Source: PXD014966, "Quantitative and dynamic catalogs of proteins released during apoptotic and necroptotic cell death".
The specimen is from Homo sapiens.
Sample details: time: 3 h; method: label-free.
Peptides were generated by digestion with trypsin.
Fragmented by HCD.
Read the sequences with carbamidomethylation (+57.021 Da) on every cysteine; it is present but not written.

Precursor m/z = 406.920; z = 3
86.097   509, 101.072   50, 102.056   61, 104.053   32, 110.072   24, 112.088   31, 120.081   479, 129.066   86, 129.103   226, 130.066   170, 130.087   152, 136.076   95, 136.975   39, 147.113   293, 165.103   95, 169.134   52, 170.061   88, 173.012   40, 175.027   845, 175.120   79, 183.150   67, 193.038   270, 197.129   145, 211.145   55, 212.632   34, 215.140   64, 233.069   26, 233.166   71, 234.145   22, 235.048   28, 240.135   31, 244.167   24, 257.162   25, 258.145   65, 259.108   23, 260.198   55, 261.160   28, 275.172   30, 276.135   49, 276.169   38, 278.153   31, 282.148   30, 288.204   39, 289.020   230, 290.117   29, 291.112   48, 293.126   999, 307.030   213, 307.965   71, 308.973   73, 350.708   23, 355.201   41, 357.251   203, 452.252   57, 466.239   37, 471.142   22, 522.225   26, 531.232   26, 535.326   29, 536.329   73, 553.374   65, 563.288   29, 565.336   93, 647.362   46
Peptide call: KEPPLTPVPLK
Probability correct: 0.99
Modified residues: none; Formula: C58H99N13O15; Calculated monoisotopic mass: 1217.7384 Da; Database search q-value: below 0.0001; Taxon: Homo sapiens
Fragment assignments: 147.113 y1 +K | 260.198 y2 +L | 357.251 y3 +P | 553.374 y5 +PV | 258.145 b2 +KE | 355.201 b3 +P | 452.252 b4 +P | 565.336 b5 +L | 129.103 y1-H2O | 130.087 y1-NH3 | 240.135 b2-H2O | 86.097 imm L/I | 102.056 imm E